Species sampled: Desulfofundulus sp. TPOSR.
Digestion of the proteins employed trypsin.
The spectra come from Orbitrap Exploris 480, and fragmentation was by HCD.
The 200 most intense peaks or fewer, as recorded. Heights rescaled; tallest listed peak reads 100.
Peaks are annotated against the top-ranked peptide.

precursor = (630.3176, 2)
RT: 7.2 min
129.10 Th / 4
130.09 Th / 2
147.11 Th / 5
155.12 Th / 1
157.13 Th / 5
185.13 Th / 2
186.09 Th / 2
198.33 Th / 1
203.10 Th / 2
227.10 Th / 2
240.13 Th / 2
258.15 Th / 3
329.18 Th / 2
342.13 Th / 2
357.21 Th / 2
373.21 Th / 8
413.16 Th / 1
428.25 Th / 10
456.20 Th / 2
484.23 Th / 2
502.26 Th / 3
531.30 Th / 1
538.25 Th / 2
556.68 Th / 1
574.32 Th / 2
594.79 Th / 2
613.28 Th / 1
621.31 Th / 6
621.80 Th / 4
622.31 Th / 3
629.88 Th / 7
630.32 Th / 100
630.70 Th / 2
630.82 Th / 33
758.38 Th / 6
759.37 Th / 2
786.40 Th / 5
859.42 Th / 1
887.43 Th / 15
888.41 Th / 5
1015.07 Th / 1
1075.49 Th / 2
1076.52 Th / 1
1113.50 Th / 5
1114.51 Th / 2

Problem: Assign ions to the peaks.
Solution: y1+ +K = 147.11 | y9+ = 1075.49 | y9++ = 538.25 | y10++ +L = 594.79 | b2+ +AL = 185.13 | b4+ +ST = 373.21 | b7+ +RND = 758.38 | b8+ +E = 887.43 | b10+ +PE = 1113.50 | y1-H2O+ = 129.10 | y1-NH3+ = 130.09 | y2-H2O+ = 258.15 | b9-NH3++ = 484.23 | a2+ = 157.13 | p-H2O++ = 621.31 | p-NH3++ = 621.80 | p++ = 630.32 | EP internal = 227.10 | DEP internal = 342.13 | p++ isotope = 630.82 | b10+ isotope = 1114.51

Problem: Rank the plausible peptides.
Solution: ALSTRNDEPEK (prob. 99%)

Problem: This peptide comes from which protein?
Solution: 3-oxoacyl-[acyl-carrier-protein] synthase 2 (SAMN02745219_01232, A0A1M6EKQ5, Desulfofundulus thermosubterraneus), residues 207 to 217.

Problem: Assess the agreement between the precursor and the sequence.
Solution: +4.2 ppm, based on a calculated m/z of 630.3149.